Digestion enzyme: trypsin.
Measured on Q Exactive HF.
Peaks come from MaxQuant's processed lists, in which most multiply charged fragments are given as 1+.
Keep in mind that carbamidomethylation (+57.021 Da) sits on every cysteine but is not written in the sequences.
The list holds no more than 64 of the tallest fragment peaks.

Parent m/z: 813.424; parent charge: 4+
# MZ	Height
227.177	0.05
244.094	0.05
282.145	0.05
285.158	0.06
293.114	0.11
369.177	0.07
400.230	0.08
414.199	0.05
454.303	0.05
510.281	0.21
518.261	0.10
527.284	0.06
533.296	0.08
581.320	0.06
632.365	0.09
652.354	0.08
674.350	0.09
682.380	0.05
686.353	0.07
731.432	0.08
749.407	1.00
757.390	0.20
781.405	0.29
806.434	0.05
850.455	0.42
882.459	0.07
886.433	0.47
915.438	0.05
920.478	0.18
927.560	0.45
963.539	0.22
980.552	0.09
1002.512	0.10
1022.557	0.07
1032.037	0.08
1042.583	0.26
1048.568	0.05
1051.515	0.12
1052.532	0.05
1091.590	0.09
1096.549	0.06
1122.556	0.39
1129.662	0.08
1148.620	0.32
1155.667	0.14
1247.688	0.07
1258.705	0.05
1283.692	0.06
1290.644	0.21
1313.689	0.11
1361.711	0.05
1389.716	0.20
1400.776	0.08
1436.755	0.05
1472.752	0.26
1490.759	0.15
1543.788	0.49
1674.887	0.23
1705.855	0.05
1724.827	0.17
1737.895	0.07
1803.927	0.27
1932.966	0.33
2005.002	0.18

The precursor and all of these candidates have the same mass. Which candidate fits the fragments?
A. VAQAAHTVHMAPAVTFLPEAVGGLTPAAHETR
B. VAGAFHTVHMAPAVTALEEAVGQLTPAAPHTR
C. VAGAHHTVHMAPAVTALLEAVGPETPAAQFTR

B
b and y ions matched to peaks: 3 for A, 20 for B and 2 for C.

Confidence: 0.99
Fragment ions: 285.158 is int VGQ; 510.281 is y4; 581.320 is y5; 652.354 is y6; 686.353 is b14-H2O++; 749.407 is y7; 781.405 is b16++; 850.455 is y8; 920.478 is b9; 963.539 is y9; 1002.512 is b20++; 1051.515 is b10; 1091.590 is y10; 1122.556 is b11; 1148.620 is y11; 1247.688 is y12; 1290.644 is b13; 1361.711 is a14; 1389.716 is b14; 1472.752 is b15-H2O; 1490.759 is b15; 1543.788 is b16-H2O; 1674.887 is b17; 1803.927 is b18; 1932.966 is b19